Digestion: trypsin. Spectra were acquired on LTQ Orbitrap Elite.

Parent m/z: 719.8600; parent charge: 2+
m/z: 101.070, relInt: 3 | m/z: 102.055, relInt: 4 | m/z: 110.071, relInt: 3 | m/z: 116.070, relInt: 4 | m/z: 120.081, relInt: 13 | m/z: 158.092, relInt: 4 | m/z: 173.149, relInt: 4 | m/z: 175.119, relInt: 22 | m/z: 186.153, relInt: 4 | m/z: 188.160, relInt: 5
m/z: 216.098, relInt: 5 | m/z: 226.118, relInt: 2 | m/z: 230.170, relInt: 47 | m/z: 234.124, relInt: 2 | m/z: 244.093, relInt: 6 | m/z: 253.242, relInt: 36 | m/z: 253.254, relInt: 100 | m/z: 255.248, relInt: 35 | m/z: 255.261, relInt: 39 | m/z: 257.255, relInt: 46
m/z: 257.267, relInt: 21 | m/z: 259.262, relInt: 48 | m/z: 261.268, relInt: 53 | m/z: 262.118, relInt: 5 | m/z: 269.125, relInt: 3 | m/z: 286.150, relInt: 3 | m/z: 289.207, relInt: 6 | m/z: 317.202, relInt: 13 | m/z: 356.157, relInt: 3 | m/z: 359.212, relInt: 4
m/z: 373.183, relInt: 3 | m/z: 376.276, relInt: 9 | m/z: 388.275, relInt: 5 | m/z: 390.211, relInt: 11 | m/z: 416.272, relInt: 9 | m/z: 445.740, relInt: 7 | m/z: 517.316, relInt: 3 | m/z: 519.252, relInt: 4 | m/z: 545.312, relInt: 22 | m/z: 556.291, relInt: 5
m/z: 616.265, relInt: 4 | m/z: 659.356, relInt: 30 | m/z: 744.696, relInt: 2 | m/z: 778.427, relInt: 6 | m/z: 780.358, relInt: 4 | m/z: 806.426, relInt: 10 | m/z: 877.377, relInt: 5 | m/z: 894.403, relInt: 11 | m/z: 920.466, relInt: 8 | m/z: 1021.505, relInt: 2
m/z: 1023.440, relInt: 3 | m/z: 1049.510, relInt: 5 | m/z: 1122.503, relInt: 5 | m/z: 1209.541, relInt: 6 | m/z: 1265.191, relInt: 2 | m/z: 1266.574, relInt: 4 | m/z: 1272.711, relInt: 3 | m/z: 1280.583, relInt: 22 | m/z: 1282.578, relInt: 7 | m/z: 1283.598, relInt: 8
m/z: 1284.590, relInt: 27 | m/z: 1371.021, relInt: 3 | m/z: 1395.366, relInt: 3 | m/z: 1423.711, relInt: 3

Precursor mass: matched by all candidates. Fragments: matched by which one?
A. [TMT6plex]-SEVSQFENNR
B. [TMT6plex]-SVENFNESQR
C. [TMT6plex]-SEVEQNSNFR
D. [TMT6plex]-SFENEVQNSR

B, peptide [TMT6plex]-SVENFNESQR. Matched b and y ion counts: 5 for A, 13 for B, 5 for C and 3 for D.

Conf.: 0.99
Matched peaks:
230.170 → tag ion
659.356 → b4
545.312 → b3
175.119 → y1
120.081 → Imm-F
317.202 → b1
894.403 → y7
390.211 → y3
806.426 → b5
416.272 → b2
920.466 → b6
778.427 → a5
289.207 → a1
877.377 → y7-NH3
1049.510 → b7
388.275 → a2
158.092 → y1-NH3
519.252 → y4
780.358 → y6
102.055 → Imm-E
616.265 → y5-NH3
373.183 → y3-NH3
286.150 → y2-NH3
517.316 → a3
101.070 → Imm-Q
1023.440 → y8